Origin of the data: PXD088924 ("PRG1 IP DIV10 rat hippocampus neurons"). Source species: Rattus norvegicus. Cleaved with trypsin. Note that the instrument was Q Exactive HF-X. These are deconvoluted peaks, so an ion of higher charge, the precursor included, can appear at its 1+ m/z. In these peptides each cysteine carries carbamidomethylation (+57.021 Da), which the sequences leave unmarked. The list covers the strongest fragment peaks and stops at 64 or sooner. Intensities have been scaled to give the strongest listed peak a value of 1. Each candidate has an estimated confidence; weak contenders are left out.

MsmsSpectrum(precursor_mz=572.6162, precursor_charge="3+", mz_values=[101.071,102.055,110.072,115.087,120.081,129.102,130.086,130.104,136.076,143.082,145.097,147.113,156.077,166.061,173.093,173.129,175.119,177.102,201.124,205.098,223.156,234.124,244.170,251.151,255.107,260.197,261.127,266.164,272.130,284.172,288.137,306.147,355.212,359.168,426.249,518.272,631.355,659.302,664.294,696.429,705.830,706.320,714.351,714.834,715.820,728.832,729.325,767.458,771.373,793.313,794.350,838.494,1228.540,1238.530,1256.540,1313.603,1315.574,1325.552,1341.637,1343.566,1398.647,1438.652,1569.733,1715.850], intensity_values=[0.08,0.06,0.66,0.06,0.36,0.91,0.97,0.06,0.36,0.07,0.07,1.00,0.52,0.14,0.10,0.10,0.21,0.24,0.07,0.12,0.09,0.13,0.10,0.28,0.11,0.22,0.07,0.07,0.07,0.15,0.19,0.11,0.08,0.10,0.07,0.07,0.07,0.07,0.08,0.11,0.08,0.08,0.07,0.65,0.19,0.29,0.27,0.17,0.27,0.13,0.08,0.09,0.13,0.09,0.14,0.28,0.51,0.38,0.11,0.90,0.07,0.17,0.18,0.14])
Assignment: DRENYDRGYSSLLK (confidence 0.90)
Theoretical neutral mass: 1714.8275 Da | Precursor mass error: -0.4 ppm | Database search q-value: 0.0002 | Source protein: Probable ATP-dependent RNA helicase DDX5 (Ddx5, A0A8I6G4Y3) | Observed mass: 1714.827 Da | Residues whose order the peaks leave open: D1-D6, R7-S10
Fragment assignments: [(102.06, "E immonium"), (129.10, "y1-H2O"), (130.09, "y1-NH3"), (130.10, "y1-H2O isotope"), (136.08, "Y immonium"), (147.11, "y1"), (255.11, "b2-NH3"), (260.20, "y2"), (714.35, "y12-NH3++"), (728.83, "b12++"), (793.31, "b6"), (1228.54, "a10"), (1238.53, "b10-H2O"), (1256.54, "b10"), (1315.57, "a11"), (1325.55, "b11-H2O"), (1343.57, "b11"), (1438.65, "b12-H2O"), (1569.73, "b13"), (1715.85, "parent")]